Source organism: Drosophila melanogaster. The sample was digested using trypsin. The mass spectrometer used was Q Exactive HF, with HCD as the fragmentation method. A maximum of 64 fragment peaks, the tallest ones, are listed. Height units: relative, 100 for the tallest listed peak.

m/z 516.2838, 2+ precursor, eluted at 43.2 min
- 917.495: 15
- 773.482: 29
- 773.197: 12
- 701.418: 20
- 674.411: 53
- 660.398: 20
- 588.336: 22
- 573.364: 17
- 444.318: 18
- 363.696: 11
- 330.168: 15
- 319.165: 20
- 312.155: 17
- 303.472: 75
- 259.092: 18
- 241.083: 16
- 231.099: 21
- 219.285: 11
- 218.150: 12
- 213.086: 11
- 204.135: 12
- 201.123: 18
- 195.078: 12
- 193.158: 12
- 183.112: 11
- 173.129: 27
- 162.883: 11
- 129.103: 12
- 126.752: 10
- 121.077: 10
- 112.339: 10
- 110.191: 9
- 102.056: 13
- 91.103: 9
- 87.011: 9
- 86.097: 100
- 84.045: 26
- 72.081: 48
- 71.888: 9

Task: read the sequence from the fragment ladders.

The precursor, m/z 516.2838 with charge state 2+, has neutral mass 1030.553 Da.

y ladder as read from the C-terminus, with water plus a proton (19.018) as the base:
y2 218.150: +199.132 = possibly A + K (order not shown)
y4 444.318: +226.168 = possibly L/I + L/I
y5 573.364: +129.046 = E
y6 674.411: +101.047 = T
y7 773.482: +99.071 = V
What remains between the final y ion and the whole peptide (MH+)? 258.08 = possibly E + E

Partial sequence: [258.08 Da]VTE[226.168 Da][199.132 Da].

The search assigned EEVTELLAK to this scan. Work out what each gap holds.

258.08 = EE (calculated 258.085)
226.168 = LL (calculated 226.168)
199.132 = AK (calculated 199.132)
Whole peptide: calculated 1030.555 Da, measured 1030.553.

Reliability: very strong, 99%
Assigned peaks: 72.081 [immonium V]; 84.045 [immonium E-H2O]; 86.097 [immonium L/I]; 102.056 [a1]; 129.103 [y1-H2O]; 201.123 [y2-NH3]; 218.150 [y2]; 231.099 [a2]; 241.083 [b2-H2O]; 259.092 [b2]; 330.168 [a3]; 444.318 [y4]; 573.364 [y5]; 674.411 [y6]; 773.482 [y7]